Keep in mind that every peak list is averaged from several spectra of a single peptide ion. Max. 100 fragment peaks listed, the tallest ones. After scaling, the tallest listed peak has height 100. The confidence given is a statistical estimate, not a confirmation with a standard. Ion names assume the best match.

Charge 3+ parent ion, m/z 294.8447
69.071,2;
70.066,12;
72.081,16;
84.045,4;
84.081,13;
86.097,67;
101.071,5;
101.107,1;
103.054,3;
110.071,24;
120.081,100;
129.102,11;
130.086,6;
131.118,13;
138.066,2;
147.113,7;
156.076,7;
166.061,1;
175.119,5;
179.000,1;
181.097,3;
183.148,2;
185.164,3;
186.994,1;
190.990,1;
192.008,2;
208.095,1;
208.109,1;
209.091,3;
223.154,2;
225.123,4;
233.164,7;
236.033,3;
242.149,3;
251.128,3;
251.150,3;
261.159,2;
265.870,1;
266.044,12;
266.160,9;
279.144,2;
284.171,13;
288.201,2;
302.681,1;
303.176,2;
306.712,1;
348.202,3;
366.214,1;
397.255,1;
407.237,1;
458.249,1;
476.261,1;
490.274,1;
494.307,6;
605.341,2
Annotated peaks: 70.066 immonium P, 84.045 immonium Q-NH3, 84.081 immonium K-NH3, 86.097 immonium L/I, 101.071 immonium Q, 101.107 immonium K, 110.071 immonium H, 120.081 immonium F, 129.102 y(1)-H2O, 130.086 y(1)-NH3, 147.113 y(1), 223.154 int IH-CO, 233.164 a(2), 242.149 int LQ, 251.150 int IH, 261.159 b(2), 266.160 y(2)-H2O, 284.171 y(2), 303.176 y(5)-NH3++, 348.202 int PIH, 397.255 y(3), 476.261 int QPIH, 494.307 y(4), 605.341 y(5)-NH3
Possible sequences:
- FLQPIHK | 0.99
Modified residues: none
Chemical formula: C43H67N11O9
Bonds covered: 5 of 6
Source protein: Protein transport protein Sec23B (Sec23b, Q9D662)
Residues the ladder does not order: F1-L2

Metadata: Sample source (organism): Mus musculus. Fragmentation used: HCD.